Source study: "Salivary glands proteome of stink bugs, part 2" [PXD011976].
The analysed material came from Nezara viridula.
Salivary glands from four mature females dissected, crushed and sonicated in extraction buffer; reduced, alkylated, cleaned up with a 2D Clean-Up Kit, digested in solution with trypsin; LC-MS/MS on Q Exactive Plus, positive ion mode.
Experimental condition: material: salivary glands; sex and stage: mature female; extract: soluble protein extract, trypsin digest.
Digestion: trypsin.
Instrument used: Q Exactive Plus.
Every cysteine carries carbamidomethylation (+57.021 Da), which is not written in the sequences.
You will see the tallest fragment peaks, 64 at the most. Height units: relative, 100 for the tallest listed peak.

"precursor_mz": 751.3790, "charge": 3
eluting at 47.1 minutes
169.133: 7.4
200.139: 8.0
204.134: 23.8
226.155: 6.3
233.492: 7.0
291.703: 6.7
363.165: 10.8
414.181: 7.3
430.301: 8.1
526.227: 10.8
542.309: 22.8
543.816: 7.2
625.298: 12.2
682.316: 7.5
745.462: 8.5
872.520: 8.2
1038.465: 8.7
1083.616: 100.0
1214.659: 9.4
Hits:
1) FSQYVGPVCMPNSQLNLLGK (0.90)
Mods: only the fixed ones
Theoretical neutral mass: 2251.1129 Da
Precursor error: +1.0 ppm
Intensity explained: 82%
Backbone bonds with an ion: 9 of 19
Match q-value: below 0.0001
Protein match: Peptidase S1 domain-containing protein (NEZAVI_LOCUS15962, A0A9P0HUC2)
Position in protein: 139-158
Residues the ladder does not order: F1-Q3, P7-C9, P11-N12, S13-N16, G19-K20
Labelled peaks: y2 = 204.134, b3 = 363.165, internal GPVC = 414.181, y4 = 430.301, b4 = 526.227, y10++ = 542.309, b5 = 625.298, b6 = 682.316, y8 = 872.520, b9 = 1038.465, y10 = 1083.616, y11 = 1214.659